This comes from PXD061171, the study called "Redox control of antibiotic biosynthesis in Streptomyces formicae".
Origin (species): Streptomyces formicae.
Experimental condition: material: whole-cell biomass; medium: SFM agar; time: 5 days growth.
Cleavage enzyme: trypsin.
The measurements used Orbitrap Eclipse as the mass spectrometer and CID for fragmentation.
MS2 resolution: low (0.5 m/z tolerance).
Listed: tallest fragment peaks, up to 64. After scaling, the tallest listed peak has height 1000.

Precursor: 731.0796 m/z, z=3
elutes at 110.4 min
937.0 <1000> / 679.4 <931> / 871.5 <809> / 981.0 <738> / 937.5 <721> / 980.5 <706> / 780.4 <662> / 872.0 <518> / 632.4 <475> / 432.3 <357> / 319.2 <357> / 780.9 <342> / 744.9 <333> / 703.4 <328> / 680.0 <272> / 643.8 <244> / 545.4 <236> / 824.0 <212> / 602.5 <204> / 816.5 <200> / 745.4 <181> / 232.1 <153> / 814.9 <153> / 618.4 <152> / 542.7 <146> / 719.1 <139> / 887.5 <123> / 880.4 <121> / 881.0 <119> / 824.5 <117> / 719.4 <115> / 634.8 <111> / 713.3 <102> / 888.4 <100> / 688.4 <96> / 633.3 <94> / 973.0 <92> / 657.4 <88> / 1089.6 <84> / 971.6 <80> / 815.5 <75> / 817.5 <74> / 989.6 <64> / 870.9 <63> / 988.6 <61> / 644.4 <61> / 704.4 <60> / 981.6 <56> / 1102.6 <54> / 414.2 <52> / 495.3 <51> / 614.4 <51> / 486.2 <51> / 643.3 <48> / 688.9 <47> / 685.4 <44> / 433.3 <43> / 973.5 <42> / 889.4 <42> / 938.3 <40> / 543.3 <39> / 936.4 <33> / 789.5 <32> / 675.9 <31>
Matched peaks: y2 at 232.1, y3 at 319.2, y4 at 432.3, y6 at 632.4, y7 at 703.4, y8 at 816.5, y9 at 887.5, y10 at 988.6, y11 at 1089.6, b6 at 789.5, b8 at 989.6, b9 at 1102.6, b12++ at 688.4, b13++ at 744.9, b14++ at 780.4, b15++ at 824.0, b16++ at 880.4, b17++ at 937.0, b18++ at 981.0, y4-H2O at 414.2, y6-H2O at 614.4, y7-H2O at 685.4, b12-H2O++ at 679.4, b15-H2O++ at 814.9, b16-H2O++ at 871.5, y5 or y11++ at 545.4, y4 M+1 at 433.3, y6 M+1 at 633.3, y8 M+1 at 817.5
Ranking:
  [+304.2071]-DGPSAGVTLTTALASLLSGR	near certain
Mods: a TMTpro tag on the N-terminus
Precursor mass error: -0.5 ppm
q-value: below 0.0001
Protein's organism: Streptomyces formicae
Neutral mass: 2190.217 Da
Residues the ladder does not order: D1-G6, V7-T8, G19-R20